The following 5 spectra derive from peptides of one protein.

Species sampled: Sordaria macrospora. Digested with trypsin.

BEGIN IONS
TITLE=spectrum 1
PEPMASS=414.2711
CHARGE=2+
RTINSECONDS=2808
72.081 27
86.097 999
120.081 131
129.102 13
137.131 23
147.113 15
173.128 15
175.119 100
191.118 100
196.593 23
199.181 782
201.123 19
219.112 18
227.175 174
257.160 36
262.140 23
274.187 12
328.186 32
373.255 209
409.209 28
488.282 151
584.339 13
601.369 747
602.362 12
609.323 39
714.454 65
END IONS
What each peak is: y(1) +R 175.119 | y(2) +V 274.187 | y(3) +V 373.255 | y(4) +D 488.282 | y(5) +L 601.369 | y(6) +I 714.454 | b(2) +II 227.175 | y(2)-NH3 257.160 | y(5)-NH3 584.339 | a(2) 199.181 | internal LDV 328.186 | imm(V) 72.081 | imm(L/I) 86.097
Best match: IILDVVR (prob. 0.99)

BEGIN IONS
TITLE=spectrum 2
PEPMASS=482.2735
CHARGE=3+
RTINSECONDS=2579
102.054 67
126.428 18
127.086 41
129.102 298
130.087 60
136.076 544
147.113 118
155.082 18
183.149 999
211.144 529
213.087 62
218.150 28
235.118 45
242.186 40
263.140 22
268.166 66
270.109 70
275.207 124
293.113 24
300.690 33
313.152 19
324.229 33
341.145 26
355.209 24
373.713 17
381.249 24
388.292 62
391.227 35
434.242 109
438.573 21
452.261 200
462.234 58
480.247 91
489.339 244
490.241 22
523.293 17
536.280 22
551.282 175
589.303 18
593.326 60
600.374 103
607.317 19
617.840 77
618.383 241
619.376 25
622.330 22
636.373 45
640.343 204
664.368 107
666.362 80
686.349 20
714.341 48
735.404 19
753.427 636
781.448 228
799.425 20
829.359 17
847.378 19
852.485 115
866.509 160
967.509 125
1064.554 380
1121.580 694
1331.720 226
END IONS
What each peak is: y(1) +K 147.113 | y(2) +K 275.207 | y(3) +L 388.292 | y(4) +T 489.339 | y(5) +E 618.383 | y(6) +Y 781.448 | y(6)^2 391.227 | y(7) +A 852.485 | y(8) +D 967.509 | y(9) +P 1064.554 | y(10) +G 1121.580 | y(11)^2 +L 617.840 | y(12) +P 1331.720 | y(12)^2 666.362 | b(2) +LP 211.144 | b(3) +L 324.229 | b(4) +G 381.249 | b(6) +PD 593.326 | b(7) +A 664.368 | y(1)-H2O 129.102 | y(1)-NH3 130.087 | y(5)-H2O 600.374 | y(5)-H2O^2 300.690 | a(2) 183.149 | a(7) 636.373 | internal GP-CO 127.086 | internal GP 155.082 | internal PD 213.087 | internal LK 242.186 | internal PLG 268.166 | internal GPD 270.109 | internal YE 293.113 | internal GPDA 341.145 | internal PLGPD 480.247 | internal PLGPDA 551.282 | imm(E) 102.054 | imm(Y) 136.076
Best match: LPLGPDAYETLKK (prob. 0.99)

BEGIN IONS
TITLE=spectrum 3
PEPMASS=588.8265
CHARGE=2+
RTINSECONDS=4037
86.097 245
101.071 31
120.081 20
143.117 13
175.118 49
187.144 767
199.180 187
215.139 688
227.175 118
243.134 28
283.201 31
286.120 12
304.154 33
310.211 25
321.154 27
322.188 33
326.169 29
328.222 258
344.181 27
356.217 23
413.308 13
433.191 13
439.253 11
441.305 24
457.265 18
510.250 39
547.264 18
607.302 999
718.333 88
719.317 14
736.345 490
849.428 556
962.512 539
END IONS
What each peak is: y(1) +R 175.118 | y(2) +F 322.188 | y(4) +GM 510.250 | y(5) +P 607.302 | y(5)^2 304.154 | y(6) +E 736.345 | y(7) +I 849.428 | y(8) +L 962.512 | b(2) +TL 215.139 | b(3) +L 328.222 | b(4) +I 441.305 | y(6)-H2O 718.333 | y(6)-NH3 719.317 | b(3)-H2O 310.211 | a(2) 187.144 | internal LL-CO 199.180 | internal LL 227.175 | internal IE 243.134 | internal PGM 286.120 | internal LIE 356.217 | internal PGMF 433.191 | imm(L/I) 86.097 | imm(F) 120.081
Best match: TLLIEPGMFR (prob. 0.99)

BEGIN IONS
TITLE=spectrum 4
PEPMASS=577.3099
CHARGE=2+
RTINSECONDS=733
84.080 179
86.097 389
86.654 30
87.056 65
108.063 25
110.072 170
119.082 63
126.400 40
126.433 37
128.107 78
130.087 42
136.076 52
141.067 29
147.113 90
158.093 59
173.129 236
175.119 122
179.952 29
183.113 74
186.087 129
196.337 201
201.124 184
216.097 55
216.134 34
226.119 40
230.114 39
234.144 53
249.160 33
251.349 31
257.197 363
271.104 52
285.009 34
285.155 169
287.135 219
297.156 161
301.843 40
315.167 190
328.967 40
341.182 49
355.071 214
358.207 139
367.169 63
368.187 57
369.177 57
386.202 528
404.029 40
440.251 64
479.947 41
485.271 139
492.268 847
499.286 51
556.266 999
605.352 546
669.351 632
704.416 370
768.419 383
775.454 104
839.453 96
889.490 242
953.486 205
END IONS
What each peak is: y(1) +R 175.119 | y(4) +PHM(ox) 556.266 | y(5) +L 669.351 | y(6) +V 768.419 | y(7) +A 839.453 | y(8) +N 953.486 | b(2) +VT 201.124 | b(3) +N 315.167 | b(4) +A 386.202 | b(5) +V 485.271 | y(1)-NH3 158.093 | y(4)-CH4SO 492.268 | y(5)-CH4SO 605.352 | y(6)-CH4SO 704.416 | y(7)-CH4SO 775.454 | b(2)-H2O 183.113 | b(3)-H2O 297.156 | b(4)-NH3 369.177 | a(2) 173.129 | a(4) 358.207 | internal NA 186.087 | internal TN 216.097 | internal NAV 285.155 | internal TNA 287.135 | imm(L/I) 86.097 | imm(N) 87.056 | imm(H) 110.072
Best match: VTNAVLPHM(ox)R (prob. 0.99)

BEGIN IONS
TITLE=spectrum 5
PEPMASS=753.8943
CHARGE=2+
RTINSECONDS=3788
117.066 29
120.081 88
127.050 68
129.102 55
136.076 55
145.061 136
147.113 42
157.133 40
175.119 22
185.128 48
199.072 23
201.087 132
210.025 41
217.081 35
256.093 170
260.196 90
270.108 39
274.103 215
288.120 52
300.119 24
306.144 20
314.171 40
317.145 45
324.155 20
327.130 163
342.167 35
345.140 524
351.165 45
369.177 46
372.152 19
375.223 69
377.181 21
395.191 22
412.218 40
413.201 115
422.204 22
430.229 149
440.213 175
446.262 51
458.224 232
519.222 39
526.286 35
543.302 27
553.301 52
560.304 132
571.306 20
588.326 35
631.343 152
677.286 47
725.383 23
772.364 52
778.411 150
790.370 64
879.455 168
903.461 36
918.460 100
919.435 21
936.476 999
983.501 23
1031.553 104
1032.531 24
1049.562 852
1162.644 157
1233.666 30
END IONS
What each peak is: y(1) +K 147.113 | y(2) +L 260.196 | y(3) +D 375.223 | y(4) +A 446.262 | y(5) +N 560.304 | y(6) +A 631.343 | y(7) +F 778.411 | y(8) +T 879.455 | y(9) +G 936.476 | y(10) +L 1049.562 | y(11) +I 1162.644 | y(14)^2 +SEA 725.383 | b(2) +GS 145.061 | b(3) +E 274.103 | b(4) +A 345.140 | b(5) +I 458.224 | b(6) +L 571.306 | y(1)-H2O 129.102 | y(9)-H2O 918.460 | y(10)-H2O 1031.553 | y(10)-NH3 1032.531 | b(2)-H2O 127.050 | b(3)-H2O 256.093 | b(4)-H2O 327.130 | b(5)-H2O 440.213 | b(6)-H2O 553.301 | a(2) 117.066 | a(4) 317.145 | a(5) 430.229 | internal AI-CO 157.133 | internal AI 185.128 | internal SE-H2O 199.072 | internal EA 201.087 | internal SE 217.081 | internal SEA-H2O 270.108 | internal SEA 288.120 | internal GTF 306.144 | internal EAI 314.171 | internal ANAD 372.152 | internal GTFA 377.181 | imm(F) 120.081
Best match: GSEAILGTFANADLK (prob. 0.99)

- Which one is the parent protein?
  NAD(P)-binding protein (SMACR_08709, A0A8S8ZPM6).

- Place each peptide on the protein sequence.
  VTNAVLPHMR (127-136), TLLIEPGMFR (186-195), GSEAILGTFANADLK (217-231), IILDVVR (242-248), LPLGPDAYETLKK (269-281).

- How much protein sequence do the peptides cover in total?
  They cover 18% of the protein, 55 of its 304 residues.